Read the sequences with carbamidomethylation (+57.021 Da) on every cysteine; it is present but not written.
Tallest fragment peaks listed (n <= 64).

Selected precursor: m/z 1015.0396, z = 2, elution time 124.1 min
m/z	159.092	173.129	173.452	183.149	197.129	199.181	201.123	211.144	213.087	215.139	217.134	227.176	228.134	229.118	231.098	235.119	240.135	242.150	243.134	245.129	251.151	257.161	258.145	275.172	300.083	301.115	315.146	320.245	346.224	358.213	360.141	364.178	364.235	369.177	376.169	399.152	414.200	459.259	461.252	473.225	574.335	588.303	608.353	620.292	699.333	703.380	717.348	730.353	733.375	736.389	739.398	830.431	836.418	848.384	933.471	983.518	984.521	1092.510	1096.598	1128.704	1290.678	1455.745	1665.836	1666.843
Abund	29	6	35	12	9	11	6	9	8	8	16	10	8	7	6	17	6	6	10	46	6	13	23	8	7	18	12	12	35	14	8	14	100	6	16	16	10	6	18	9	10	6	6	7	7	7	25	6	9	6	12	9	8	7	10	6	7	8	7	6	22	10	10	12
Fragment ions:
  159.092 immonium W
  197.129 int(IT-18)
  199.181 a_2
  213.087 int(TE-18)
  215.139 int(IT)
  217.134 int(PF-28)
  227.176 b_2
  231.098 int(TE)
  235.119 int(HP)
  243.134 int(EI)
  245.129 int(PF)
  251.151 int(LH)
  257.161 y_2-18
  258.145 y_2-17
  275.172 y_2
  315.146 int(WQ)
  346.224 b_3-18
  358.213 int(PFI)
  360.141 int(TEE)
  364.235 b_3
  376.169 int(PFM)
  459.259 int(PFIT)
  461.252 y_3
  473.225 int(PFMP)
  574.335 y_4
  588.303 y_9-18^2
  608.353 b_5
  620.292 int(PFMPF)
  703.380 y_5
  717.348 int(PFITEE)
  733.375 int(PFMPFI)
  739.398 b_6
  933.471 y_7
  983.518 b_8
  984.521 b_8+i
  1096.598 b_9
  1290.678 y_10
  1455.745 b_12
  1665.836 y_13
  1666.843 y_13+i
Best hit: LLHPFMPFITEEIWQK [almost certain, 99%]
Formula: C99H145N21O23S
Calculated mass: 2028.0543 Da
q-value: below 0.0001
Organism: Fusobacterium nucleatum
Observed mass: 2028.065 Da
Residues the ladder does not order: P4-F5, P7-F8, T10-E11, Q15-K16

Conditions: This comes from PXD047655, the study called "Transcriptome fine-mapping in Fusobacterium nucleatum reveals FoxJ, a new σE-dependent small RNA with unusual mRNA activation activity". The sample comes from Fusobacterium nucleatum subsp. nucleatum ATCC 23726. Experimental condition: strain: ATCC 23726; material: cells; genome: NZ_CP028109.1. The sample was digested using trypsin. Fragmentation: HCD; instrument: Orbitrap Fusion.